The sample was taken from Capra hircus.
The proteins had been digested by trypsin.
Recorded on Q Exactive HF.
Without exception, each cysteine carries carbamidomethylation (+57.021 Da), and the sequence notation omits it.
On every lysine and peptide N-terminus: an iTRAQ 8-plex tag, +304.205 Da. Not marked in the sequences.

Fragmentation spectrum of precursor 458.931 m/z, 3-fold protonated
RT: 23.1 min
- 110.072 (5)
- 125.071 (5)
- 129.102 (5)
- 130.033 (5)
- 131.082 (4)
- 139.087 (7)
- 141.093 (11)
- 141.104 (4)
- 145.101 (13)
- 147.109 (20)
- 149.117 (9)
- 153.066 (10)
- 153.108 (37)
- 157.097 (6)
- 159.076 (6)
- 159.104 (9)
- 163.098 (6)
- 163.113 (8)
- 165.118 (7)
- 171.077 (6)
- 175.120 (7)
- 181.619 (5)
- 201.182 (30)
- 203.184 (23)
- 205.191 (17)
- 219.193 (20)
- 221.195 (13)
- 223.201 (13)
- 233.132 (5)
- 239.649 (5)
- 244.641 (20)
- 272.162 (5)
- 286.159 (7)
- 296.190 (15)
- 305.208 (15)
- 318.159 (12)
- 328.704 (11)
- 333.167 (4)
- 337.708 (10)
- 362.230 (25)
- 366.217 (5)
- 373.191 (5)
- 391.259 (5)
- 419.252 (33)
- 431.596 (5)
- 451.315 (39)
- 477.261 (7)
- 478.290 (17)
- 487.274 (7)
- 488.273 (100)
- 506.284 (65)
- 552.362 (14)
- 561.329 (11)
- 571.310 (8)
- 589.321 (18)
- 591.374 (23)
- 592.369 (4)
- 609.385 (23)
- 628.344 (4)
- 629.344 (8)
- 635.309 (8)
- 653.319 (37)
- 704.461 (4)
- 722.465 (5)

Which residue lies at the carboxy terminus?
Lysine (K).

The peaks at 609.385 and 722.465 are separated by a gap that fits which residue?
It works out to 113.080, which fits leucine or isoleucine (L/I) (residue mass 113.084).

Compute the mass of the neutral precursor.
1373.771 Da, obtained as 3 × (m/z − 1.00728).

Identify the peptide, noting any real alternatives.
GGSM[Oxidation]LGTK
Estimated confidence: 99%

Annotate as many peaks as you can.
451.315  y(1)+ +K
552.362  y(2)+ +T
609.385  y(3)+ +G
722.465  y(4)+ +L
362.230  b(1)+ +G
419.252  b(2)+ +G
506.284  b(3)+ +S
653.319  b(4)+ +M[Oxidation]
591.374  y(3)-H2O+
296.190  y(3)-H2O++
704.461  y(4)-H2O+
488.273  b(3)-H2O+
589.321  b(4)-CH4SO+
635.309  b(4)-H2O+
391.259  a(2)+
478.290  a(3)+
131.082  internal GT-CO
159.076  internal GT
305.208  tag ion

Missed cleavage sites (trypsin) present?
The peptide contains none.

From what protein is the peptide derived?
6-phosphofructokinase type B (PFKL, A0A452DL47), residues 485 to 492 (other genes whose proteins hold it: 4).

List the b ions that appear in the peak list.
b1, b2, b3 and b4.

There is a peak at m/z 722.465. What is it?
m/z 722.465, ion y(4)+, the last 4 residues (LGTK), charge 1+.